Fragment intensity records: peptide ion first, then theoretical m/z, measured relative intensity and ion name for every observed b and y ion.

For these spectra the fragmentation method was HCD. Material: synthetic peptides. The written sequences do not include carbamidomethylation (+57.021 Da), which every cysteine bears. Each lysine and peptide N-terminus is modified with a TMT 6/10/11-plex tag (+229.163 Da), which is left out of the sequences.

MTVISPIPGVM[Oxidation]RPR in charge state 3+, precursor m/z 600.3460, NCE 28
pic 175.119 / 25 (y1)
pic 272.172 / 17 (y2)
pic 361.211 / 17 (b1)
pic 414.729 / 100 (y7²⁺)
pic 519.797 / 17 (y9²⁺)
pic 561.327 / 33 (b3)
pic 563.313 / 17 (y10²⁺)
pic 674.411 / 42 (b4)
pic 719.914 / 17 (y13²⁺)
pic 761.443 / 58 (b5)
pic 828.451 / 58 (y7)
pic 971.580 / 42 (b7)

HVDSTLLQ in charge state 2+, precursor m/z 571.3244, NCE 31
pic 147.076 / 84 (y1)
pic 260.160 / 48 (y2)
pic 334.682 / 3 (b4²⁺)
pic 367.229 / 8 (b1)
pic 385.206 / 25 (b5²⁺)
pic 441.748 / 8 (b6²⁺)
pic 466.298 / 17 (b2)
pic 581.324 / 33 (b3)
pic 668.357 / 14 (b4)
pic 769.404 / 94 (b5)
pic 882.488 / 100 (b6)
pic 995.572 / 28 (b7)

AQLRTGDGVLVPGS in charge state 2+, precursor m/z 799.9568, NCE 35
pic 163.071 / 1 (y2)
pic 260.124 / 66 (y3)
pic 301.207 / 2 (b1)
pic 359.193 / 5 (y4)
pic 429.266 / 2 (b2)
pic 486.277 / 33 (b7²⁺)
pic 514.788 / 7 (b8²⁺)
pic 542.350 / 1 (b3)
pic 564.322 / 35 (b9²⁺)
pic 620.864 / 100 (b10²⁺)
pic 670.398 / 58 (b11²⁺)
pic 698.451 / 1 (b4)
pic 718.925 / 2 (b12²⁺)
pic 747.435 / 3 (b13²⁺)
pic 971.547 / 16 (b7)
pic 1028.569 / 2 (b8)
pic 1127.637 / 9 (b9)
pic 1240.721 / 22 (b10)
pic 1298.706 / 1 (y13)
pic 1339.790 / 21 (b11)

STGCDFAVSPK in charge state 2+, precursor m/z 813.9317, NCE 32
pic 317.202 / 17 (b1)
pic 376.276 / 20 (y1)
pic 418.250 / 11 (b2)
pic 473.328 / 100 (y2)
pic 475.271 / 6 (b3)
pic 560.361 / 61 (y3)
pic 635.302 / 7 (b4)
pic 659.429 / 17 (y4)
pic 730.466 / 14 (y5)
pic 750.329 / 65 (b5)
pic 877.534 / 29 (y6)
pic 897.397 / 20 (b6)
pic 968.435 / 39 (b7)
pic 992.561 / 5 (y7)
pic 1067.503 / 38 (b8)
pic 1152.592 / 2 (y8)
pic 1154.535 / 28 (b9)
pic 1209.614 / 5 (y9)
pic 1310.661 / 5 (y10)

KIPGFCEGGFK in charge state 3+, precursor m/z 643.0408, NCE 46
pic 294.218 / 85 (b1²⁺)
pic 350.760 / 35 (b2²⁺)
pic 376.276 / 64 (y1)
pic 399.286 / 4 (b3²⁺)
pic 427.797 / 29 (b4²⁺)
pic 501.331 / 9 (b5²⁺)
pic 523.344 / 19 (y2)
pic 537.268 / 1 (y7²⁺)
pic 580.366 / 21 (y3)
pic 587.428 / 100 (b1)
pic 637.387 / 49 (y4)
pic 645.868 / 4 (b7²⁺)
pic 674.378 / 6 (b8²⁺)
pic 700.512 / 22 (b2)
pic 702.889 / 3 (b9²⁺)
pic 766.430 / 16 (y5)
pic 854.586 / 6 (b4)
pic 926.460 / 12 (y6)
pic 1001.655 / 3 (b5)
pic 1130.550 / 4 (y8)
pic 1227.603 / 11 (y9)
pic 1340.687 / 2 (y10)

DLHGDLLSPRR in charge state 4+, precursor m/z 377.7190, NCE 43
pic 175.119 / 31 (y1)
pic 214.640 / 2 (y3²⁺)
pic 298.174 / 7 (b3²⁺)
pic 314.698 / 2 (y5²⁺)
pic 326.684 / 3 (b4²⁺)
pic 345.197 / 100 (b1)
pic 371.240 / 5 (y6²⁺)
pic 384.198 / 13 (b5²⁺)
pic 428.273 / 2 (y3)
pic 457.264 / 3 (y8²⁺)
pic 458.281 / 20 (b2)
pic 515.305 / 3 (y4)
pic 628.389 / 2 (y5)
pic 767.389 / 2 (b5)

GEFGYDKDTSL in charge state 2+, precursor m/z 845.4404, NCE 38
pic 287.192 / 14 (b1)
pic 416.234 / 48 (b2)
pic 563.303 / 14 (b3)
pic 620.324 / 19 (b4)
pic 628.340 / 14 (b7²⁺)
pic 685.853 / 100 (b8²⁺)
pic 736.377 / 14 (b9²⁺)
pic 779.893 / 14 (b10²⁺)
pic 783.387 / 10 (b5)
pic 792.466 / 43 (y5)
pic 898.414 / 67 (b6)
pic 907.493 / 14 (y6)
pic 1070.557 / 5 (y7)
pic 1127.578 / 14 (y8)
pic 1274.647 / 10 (y9)

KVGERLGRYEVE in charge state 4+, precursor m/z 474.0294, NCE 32
pic 148.060 / 100 (y1)
pic 247.129 / 23 (y2)
pic 294.218 / 18 (b1²⁺)
pic 343.559 / 73 (b5³⁺)
pic 343.752 / 9 (b2²⁺)
pic 372.263 / 18 (b3²⁺)
pic 436.784 / 73 (b4²⁺)
pic 452.294 / 23 (b8³⁺)
pic 506.649 / 5 (b9³⁺)
pic 511.275 / 45 (y8²⁺)
pic 549.663 / 32 (b10³⁺)
pic 582.686 / 5 (b11³⁺)
pic 604.307 / 9 (y10²⁺)
pic 653.841 / 23 (y11²⁺)
pic 752.357 / 9 (y6)
pic 865.441 / 18 (y7)

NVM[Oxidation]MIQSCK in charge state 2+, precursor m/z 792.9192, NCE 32
pic 344.213 / 100 (b1)
pic 376.276 / 38 (y1)
pic 443.282 / 88 (b2)
pic 536.306 / 38 (y2)
pic 590.317 / 25 (b3)
pic 623.338 / 62 (y3)
pic 721.357 / 25 (b4)
pic 751.397 / 88 (y4)
pic 834.442 / 25 (b5)
pic 864.481 / 50 (y5)
pic 962.500 / 25 (b6)
pic 995.522 / 38 (y6)
pic 1142.557 / 12 (y7)

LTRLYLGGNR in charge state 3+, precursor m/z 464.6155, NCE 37
pic 175.119 / 45 (y1)
pic 258.648 / 2 (y5²⁺)
pic 289.162 / 2 (y2)
pic 300.705 / 40 (b3²⁺)
pic 343.254 / 31 (b1)
pic 346.183 / 7 (y3)
pic 357.247 / 5 (b4²⁺)
pic 403.205 / 100 (y4)
pic 438.779 / 22 (b5²⁺)
pic 444.302 / 15 (b2)
pic 474.772 / 3 (y8²⁺)
pic 495.321 / 10 (b6²⁺)
pic 516.289 / 74 (y5)
pic 523.832 / 23 (b7²⁺)
pic 525.296 / 13 (y9²⁺)
pic 552.342 / 32 (b8²⁺)
pic 609.364 / 40 (b9²⁺)
pic 679.352 / 43 (y6)
pic 792.436 / 29 (y7)
pic 1103.677 / 2 (b8)

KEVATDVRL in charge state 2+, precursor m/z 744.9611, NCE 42
pic 288.203 / 4 (y2)
pic 387.271 / 100 (y3)
pic 443.792 / 4 (b4²⁺)
pic 494.316 / 2 (b5²⁺)
pic 502.298 / 2 (y4)
pic 551.829 / 32 (b6²⁺)
pic 587.428 / 10 (b1)
pic 601.363 / 4 (b7²⁺)
pic 674.383 / 1 (y6)
pic 679.414 / 3 (b8²⁺)
pic 716.471 / 12 (b2)
pic 773.452 / 3 (y7)
pic 815.539 / 6 (b3)
pic 886.576 / 4 (b4)
pic 902.494 / 2 (y8)
pic 987.624 / 3 (b5)
pic 1102.651 / 35 (b6)

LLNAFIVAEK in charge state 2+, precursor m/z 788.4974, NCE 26
pic 343.254 / 1 (b1)
pic 376.276 / 1 (y1)
pic 456.338 / 1 (b2)
pic 505.318 / 1 (y2)
pic 570.381 / 1 (b3)
pic 576.355 / 1 (y3)
pic 641.418 / 1 (b4)
pic 675.424 / 1 (y4)
pic 788.487 / 100 (b5)
pic 901.571 / 1 (b6)
pic 935.576 / 1 (y6)
pic 1000.639 / 1 (b7)
pic 1006.613 / 1 (y7)
pic 1071.676 / 1 (b8)
pic 1120.656 / 1 (y8)
pic 1200.719 / 1 (b9)
pic 1233.740 / 1 (y9)

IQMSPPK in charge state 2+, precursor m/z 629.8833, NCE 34
pic 343.254 / 73 (b1)
pic 376.276 / 38 (y1)
pic 471.313 / 49 (b2)
pic 473.328 / 22 (y2)
pic 570.381 / 100 (y3)
pic 602.353 / 35 (b3)
pic 657.413 / 41 (y4)
pic 689.385 / 55 (b4)
pic 788.454 / 16 (y5)
pic 916.512 / 20 (y6)